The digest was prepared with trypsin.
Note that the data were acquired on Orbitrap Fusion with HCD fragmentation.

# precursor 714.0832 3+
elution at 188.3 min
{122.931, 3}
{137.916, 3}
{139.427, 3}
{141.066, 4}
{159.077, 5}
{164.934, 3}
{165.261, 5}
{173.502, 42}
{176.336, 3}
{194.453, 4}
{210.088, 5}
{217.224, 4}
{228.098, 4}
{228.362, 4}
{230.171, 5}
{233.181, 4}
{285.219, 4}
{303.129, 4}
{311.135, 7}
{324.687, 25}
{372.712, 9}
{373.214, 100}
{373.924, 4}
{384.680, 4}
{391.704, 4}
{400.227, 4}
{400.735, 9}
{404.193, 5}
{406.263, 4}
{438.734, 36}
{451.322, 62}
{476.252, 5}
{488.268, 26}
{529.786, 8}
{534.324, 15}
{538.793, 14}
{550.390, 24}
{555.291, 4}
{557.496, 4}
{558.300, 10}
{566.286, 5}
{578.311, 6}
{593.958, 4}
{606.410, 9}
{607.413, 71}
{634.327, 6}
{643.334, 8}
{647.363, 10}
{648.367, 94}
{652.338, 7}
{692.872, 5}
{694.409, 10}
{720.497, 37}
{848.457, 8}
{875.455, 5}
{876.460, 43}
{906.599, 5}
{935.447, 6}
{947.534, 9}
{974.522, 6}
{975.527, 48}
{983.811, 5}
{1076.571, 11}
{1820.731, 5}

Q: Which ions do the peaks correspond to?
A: 141.066 = internal TG-H2O, 159.077 = internal TG, 406.263 = b1, 451.322 = y1, 534.324 = b2, 550.390 = y2, 607.413 = y3, 648.367 = b3, 720.497 = y4, 876.460 = b5, 906.599 = y6, 947.534 = a6, 975.527 = b6, 1076.571 = b7

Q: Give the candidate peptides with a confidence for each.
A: (tmtpro)-TQNPMVTGTSVLGVK(tmtpro)
ID confidence: almost certain, 99%
Close rivals: nothing close